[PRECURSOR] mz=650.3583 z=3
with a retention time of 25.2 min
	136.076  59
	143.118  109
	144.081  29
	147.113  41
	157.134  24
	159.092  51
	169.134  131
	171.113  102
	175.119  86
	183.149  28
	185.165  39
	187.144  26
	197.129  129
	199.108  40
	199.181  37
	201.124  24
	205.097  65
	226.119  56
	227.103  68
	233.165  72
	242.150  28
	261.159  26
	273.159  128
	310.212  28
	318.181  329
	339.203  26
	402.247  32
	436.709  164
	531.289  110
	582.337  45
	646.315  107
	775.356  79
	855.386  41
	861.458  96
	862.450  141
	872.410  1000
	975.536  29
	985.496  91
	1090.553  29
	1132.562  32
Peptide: FGVPVIADGGIQNVGH[+57.0215]IAK (confidence 35%)
Interpreted peaks: 147.113 = y1; 582.337 = y5; 205.097 = b2; 201.124 = y2-NH3

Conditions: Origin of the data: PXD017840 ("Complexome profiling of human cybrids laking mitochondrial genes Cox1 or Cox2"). Taxon: Homo sapiens. Proteins were digested with trypsin. Spectra were acquired by HCD fragmentation; the instrument was Q Exactive.